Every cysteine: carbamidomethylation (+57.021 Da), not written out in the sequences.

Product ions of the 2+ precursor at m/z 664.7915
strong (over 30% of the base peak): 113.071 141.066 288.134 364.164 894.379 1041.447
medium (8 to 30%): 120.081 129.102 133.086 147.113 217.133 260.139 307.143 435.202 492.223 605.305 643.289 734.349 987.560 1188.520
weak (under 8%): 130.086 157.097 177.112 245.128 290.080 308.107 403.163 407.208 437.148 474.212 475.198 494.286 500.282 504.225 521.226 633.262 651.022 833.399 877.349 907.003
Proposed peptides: {"(carb)-PFFCELQGCK": "99%"}
Modified residues: carbamylation on the N-terminus; Formula: C58H85N15O17S2; Calculated monoisotopic mass: 1327.5689 Da; Mass error: -0.4 ppm; Intensity explained: 85%; Bonds covered: 9 of 9; Source protein: Zinc finger protein Rlf (RLF, Q13129); Residues: 1126-1135; Taxon: Homo sapiens; Observed mass: 1327.568 Da; Order not shown by the fragments: none
Fragment ions: 113.071 = a1, 120.081 = imm. F, 129.102 = y1-H2O, 130.086 = y1-NH3, 141.066 = b1, 147.113 = y1, 260.139 = a2, 288.134 = b2, 290.080 = int(CE), 307.143 = y2, 308.107 = int(FC), 364.164 = y3, 403.163 = int(CEL), 407.208 = a3, 435.202 = b3, 437.148 = int(FCE), 474.212 = y4-H2O, 475.198 = y4-NH3, 492.223 = y4, 521.226 = y8++, 605.305 = y5, 734.349 = y6, 877.349 = y7-NH3, 894.379 = y7, 1041.447 = y8, 1188.520 = y9

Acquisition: Material from Homo sapiens was analysed. Conditions of this sample: strain: U2OS; treatment: hydroxyurea; time: 2 h; extract: His10-SUMO-2 conjugate purification (denaturing). Digestion: trypsin. Fragmentation used: HCD.